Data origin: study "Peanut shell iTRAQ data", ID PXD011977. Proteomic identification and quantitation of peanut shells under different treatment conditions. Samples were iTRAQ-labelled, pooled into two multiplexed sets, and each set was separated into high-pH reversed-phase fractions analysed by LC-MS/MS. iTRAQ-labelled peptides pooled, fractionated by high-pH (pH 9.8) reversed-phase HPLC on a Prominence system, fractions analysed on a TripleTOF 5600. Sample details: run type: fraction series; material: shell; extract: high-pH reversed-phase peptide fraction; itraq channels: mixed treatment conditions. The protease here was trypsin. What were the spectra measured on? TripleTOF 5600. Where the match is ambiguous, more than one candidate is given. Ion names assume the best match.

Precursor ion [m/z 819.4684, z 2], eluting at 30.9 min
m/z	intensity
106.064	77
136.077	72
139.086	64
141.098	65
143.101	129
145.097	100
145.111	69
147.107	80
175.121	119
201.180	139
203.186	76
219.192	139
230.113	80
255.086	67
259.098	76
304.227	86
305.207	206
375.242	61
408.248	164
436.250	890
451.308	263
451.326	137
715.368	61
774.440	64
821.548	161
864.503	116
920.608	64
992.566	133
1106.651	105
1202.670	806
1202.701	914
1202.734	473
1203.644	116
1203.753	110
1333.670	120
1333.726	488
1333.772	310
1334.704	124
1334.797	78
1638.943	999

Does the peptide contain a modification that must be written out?
Yes, the following: an iTRAQ 8-plex tag on the N-terminus.

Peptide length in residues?
The peptide has 11 residues.

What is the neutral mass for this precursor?
Applying (m/z − 1.00728) × 2 yields 1636.922 Da.

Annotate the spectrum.
  175.12 y1
  375.24 y3
  864.50 y7
  992.57 y8
  1202.70 y10
  436.25 b1

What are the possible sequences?
[iTRAQ8plex]-MPIQTQFIISR
How sure: almost certain